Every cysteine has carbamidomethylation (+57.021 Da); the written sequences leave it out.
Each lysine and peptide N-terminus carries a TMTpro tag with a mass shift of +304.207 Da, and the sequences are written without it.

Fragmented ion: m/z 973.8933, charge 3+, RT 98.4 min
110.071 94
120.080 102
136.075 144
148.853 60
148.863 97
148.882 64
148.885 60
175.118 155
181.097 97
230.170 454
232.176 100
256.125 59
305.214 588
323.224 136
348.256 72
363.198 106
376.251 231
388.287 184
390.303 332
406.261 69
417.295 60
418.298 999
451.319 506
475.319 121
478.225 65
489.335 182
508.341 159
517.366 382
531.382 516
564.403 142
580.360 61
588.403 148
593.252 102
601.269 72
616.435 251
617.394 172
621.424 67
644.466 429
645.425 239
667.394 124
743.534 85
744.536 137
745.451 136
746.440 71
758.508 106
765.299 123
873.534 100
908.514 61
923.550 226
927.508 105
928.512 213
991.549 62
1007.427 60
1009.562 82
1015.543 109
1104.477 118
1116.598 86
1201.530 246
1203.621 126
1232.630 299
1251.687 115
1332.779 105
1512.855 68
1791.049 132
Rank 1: ALQQYTLEPSEKPFDLK (99%)
Mods: only the fixed ones; Elemental formula: C116[13C]21H218N24[15N]6O38; Theoretical neutral mass: 2918.6575 Da; Precursor error: +0.2 ppm; Bonds covered: 10 of 16; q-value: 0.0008; Source protein: Coatomer subunit gamma-1 (Copg1, Q9QZE5); Protein positions: 561-577; Taxon: Mus musculus; Measured neutral mass: 2918.658 Da; Residues the ladder does not order: L7-E8, P9-K12, P13-D15
Peak annotations:
- 120.080: imm F
- 136.075: imm Y
- 305.214: tag ion
- 348.256: a(1)
- 376.251: b(1)
- 451.319: y(1)
- 489.335: b(2)
- 564.403: y(2)
- 617.394: b(3)
- 745.451: b(4)
- 746.440: internal PSEK
- 908.514: b(5)
- 923.550: y(5)
- 991.549: b(6)-H2O
- 1009.562: b(6)
- 1251.687: b(8)

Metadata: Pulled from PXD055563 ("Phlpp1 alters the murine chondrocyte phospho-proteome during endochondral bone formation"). The sample was taken from Mus musculus. The sample: material: chondrocytes; extract: total protein (unenriched); fraction: 09. Cleavage enzyme: trypsin. Which instrument? Orbitrap Fusion Lumos.